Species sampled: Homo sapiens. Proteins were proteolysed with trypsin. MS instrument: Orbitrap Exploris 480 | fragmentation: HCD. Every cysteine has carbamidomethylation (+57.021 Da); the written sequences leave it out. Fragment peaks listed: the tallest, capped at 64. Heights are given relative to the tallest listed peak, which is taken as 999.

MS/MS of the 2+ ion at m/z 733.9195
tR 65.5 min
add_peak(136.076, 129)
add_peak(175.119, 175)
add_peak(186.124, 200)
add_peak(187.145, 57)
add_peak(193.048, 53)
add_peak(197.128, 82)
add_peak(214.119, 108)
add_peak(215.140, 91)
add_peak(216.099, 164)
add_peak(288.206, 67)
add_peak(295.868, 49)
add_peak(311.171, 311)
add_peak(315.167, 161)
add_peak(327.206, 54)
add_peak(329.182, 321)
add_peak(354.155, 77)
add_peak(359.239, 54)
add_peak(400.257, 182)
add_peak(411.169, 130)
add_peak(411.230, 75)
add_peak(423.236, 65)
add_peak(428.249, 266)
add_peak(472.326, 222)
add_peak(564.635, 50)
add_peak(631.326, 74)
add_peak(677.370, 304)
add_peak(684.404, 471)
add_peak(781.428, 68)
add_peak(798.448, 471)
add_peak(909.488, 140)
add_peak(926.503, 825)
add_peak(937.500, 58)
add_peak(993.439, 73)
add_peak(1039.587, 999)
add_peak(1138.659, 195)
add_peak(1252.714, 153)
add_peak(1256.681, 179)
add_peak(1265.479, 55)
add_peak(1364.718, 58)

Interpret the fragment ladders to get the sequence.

The uncharged mass of the precursor at m/z 733.9195 (2+) is 1465.824 Da.

In the y series, reading runs from the C-terminus and begins at water plus a proton (19.018):
y1 175.119: +156.101 = R
y2 288.206: +113.087 = L/I
y3 359.239: +71.033 = A
y4 472.326: +113.087 = L/I
y6 684.404: +212.078 = a mass that would fit D + P
y7 798.448: +114.044 = N
y8 926.503: +128.055 = Q
y9 1039.587: +113.084 = L/I
y10 1138.659: +99.072 = V
y11 1252.714: +114.055 = N
Taking the last y ion from MH+ leaves 214.12 = a mass that would fit L/I + T

b series from the N-terminal end, starting value H+ (1.007):
b2 215.140: +214.133 = a mass that would fit L/I + T
b3 329.182: +114.042 = N
b4 428.249: +99.067 = V

Partial sequence: [214.133 Da]NVLQN[212.078 Da]LALR. I and L are not distinguished.

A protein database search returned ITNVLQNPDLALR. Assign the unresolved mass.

IT weighs 214.132, for the gap of 214.133.
PD weighs 212.080, for the gap of 212.078.
The peptide's calculated mass is 1465.825 Da.

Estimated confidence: very high, 99%
Ion assignments:
175.12 → y1
186.12 → internal-NV-CO
187.15 → a2
197.13 → b2-H2O
214.12 → internal-NV
215.14 → b2
216.10 → internal-TN
288.21 → y2
311.17 → b3-H2O
315.17 → internal-TNV
327.21 → internal-NVL
329.18 → b3
359.24 → y3
400.26 → a4
411.23 → b4-NH3
428.25 → b4
472.33 → y4
677.37 → y12 2+
684.40 → y6
781.43 → y7-NH3
798.45 → y7
909.49 → y8-NH3
926.50 → y8
1039.59 → y9
1138.66 → y10
1252.71 → y11